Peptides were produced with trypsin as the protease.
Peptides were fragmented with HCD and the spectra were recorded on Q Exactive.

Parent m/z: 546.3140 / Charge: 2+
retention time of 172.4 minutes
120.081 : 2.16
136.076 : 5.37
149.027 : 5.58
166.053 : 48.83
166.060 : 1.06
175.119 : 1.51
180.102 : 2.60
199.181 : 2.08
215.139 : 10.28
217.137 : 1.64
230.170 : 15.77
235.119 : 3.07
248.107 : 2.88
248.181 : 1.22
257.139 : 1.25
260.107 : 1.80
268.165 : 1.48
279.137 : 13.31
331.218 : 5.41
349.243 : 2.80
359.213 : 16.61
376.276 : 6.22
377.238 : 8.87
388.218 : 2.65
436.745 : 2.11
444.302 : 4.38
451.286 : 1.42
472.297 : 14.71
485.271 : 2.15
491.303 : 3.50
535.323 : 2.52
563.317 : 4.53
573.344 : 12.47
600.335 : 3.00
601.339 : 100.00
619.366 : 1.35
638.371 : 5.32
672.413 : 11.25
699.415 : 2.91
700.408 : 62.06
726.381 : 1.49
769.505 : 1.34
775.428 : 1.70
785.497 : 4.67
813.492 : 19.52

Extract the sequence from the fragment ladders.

The precursor sits at m/z 546.3140 with charge 2+, so the neutral mass is 1090.613 Da.

b series, N-terminal end first, starting from the mass of a proton (1.007):
b1 359.213: +358.206 = E with the terminal +229.16
b2 472.297: +113.084 = L/I
b3 601.339: +129.042 = E
b4 700.408: +99.069 = V
b5 813.492: +113.084 = L/I
Last b ion to MH+ minus water: 260.12 = possibly L/I + M(+15.99), or P + Y

From these steps alone: [+229.1629]-ELEVL[260.12 Da]. Read L as L or I.

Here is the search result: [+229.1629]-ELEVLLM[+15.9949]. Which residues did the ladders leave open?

260.12 Da is LM[+15.9949], whose residues add up to 260.119.
The whole peptide comes to 1090.615 Da, against 1090.613 measured.

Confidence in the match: 0.99
Interpreted peaks: 601.339 (b3) | 700.408 (b4) | 166.053 (y1) | 813.492 (b5) | 359.213 (b1) | 230.170 (whole tag) | 472.297 (b2) | 279.137 (y2) | 573.344 (a3) | 672.413 (a4) | 215.139 (y2-CH4SO) | 331.218 (a1) | 785.497 (a5) | 444.302 (a2)